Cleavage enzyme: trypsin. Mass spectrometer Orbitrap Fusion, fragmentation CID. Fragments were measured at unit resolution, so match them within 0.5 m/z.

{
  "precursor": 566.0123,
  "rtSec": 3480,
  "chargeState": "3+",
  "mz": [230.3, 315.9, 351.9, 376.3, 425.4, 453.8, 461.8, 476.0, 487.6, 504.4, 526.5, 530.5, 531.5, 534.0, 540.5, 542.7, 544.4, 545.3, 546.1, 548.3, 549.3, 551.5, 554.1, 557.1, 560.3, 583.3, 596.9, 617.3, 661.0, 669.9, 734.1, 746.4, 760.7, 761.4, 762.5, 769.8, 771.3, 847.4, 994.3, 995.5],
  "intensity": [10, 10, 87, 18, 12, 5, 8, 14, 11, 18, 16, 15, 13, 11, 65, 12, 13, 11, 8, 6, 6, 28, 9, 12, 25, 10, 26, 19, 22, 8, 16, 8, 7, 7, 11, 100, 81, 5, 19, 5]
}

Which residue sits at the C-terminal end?
Lysine, K.

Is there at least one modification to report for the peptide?
The answer is yes: a TMT 6/10/11-plex tag on the N-terminus, a TMT 6/10/11-plex tag on K1 and a TMT 6/10/11-plex tag on K8.

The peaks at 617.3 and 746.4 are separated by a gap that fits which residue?
Gap: 129.1 | Match: glutamate (E) | Residue mass: 129.0

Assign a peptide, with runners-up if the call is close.
  [TMT6plex]-K[TMT6plex]DFTELQK[TMT6plex] - 99%

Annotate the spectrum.
b(2)(2+) = 351.9, y(1) = 376.3, b(3)(2+) = 425.4, b(4)(2+) = 476.0, y(2) = 504.4, b(5)(2+) = 540.5, p-18(3+) = 560.3, b(6)(2+) = 596.9, y(3) = 617.3, b(7)(2+) = 661.0, y(4) = 746.4, y(5) = 847.4

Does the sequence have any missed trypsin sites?
The chain stayed uncut after K1, which makes 1.

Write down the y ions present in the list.
y1, y2, y3, y4 and y5.

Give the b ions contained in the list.
b2, b3, b4, b5, b6 and b7.

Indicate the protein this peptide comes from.
Microtubule-actin cross-linking factor 1, isoforms 1/2/3/4/5 (MACF1, Q9UPN3), residues 4306 to 4313.